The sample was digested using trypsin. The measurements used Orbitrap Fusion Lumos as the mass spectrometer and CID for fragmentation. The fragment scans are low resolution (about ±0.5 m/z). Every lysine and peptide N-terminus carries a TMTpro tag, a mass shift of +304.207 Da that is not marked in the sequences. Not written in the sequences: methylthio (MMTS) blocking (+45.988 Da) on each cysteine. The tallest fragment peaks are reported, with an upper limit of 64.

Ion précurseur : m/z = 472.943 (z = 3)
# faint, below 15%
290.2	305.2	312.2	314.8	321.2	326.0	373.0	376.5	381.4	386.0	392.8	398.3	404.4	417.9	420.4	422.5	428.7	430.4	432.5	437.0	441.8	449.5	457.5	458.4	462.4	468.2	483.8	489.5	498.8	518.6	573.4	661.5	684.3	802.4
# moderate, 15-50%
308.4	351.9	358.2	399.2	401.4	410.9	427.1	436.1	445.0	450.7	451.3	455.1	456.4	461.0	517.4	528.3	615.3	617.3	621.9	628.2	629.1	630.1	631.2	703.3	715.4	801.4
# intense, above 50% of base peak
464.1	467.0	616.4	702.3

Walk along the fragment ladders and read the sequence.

At charge 3+, a precursor m/z of 472.943 gives a neutral mass of 1415.807 Da.

y fragments, read from the C-terminus, starting with one water and one proton (19.018):
y2 312.2: +293.2 = a gap that could be H + R
y3 399.2: +87.0 = S
y4 528.3: +129.1 = E
y5 615.3: +87.0 = S
y6 702.3: +87.0 = S
y7 801.4: +99.1 = V
Subtracting the last y ion from MH+: 615.4 = residues not identified by this step

From the N-terminus, the b series, with one proton (1.007) as its origin:
b1 404.4: +403.4 = V with the terminal +304.21
b2 517.4: +113.0 = L/I
b3 616.4: +99.0 = V
b4 715.4: +99.0 = V

Partial sequence: VLVVSSES{293.2}. Leu and Ile weigh the same, so both are written L.

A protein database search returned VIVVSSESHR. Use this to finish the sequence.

293.2 = HR (calculated 293.160)
The whole peptide comes to 1415.806 Da, against 1415.807 measured.

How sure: very high
Fragment annotation:
* 312.2 = y2
* 399.2 = y3
* 528.3 = y4
* 615.3 = y5
* 308.4 = y5++
* 702.3 = y6
* 351.9 = y6++
* 801.4 = y7
* 401.4 = y7++
* 450.7 = y8++
* 404.4 = b1
* 517.4 = b2
* 616.4 = b3
* 715.4 = b4
* 621.9 = b9++
* 467.0 = p-H2O+++
* 518.6 = b2 M+1
* 617.3 = b3 M+1
* 703.3 = y6 M+1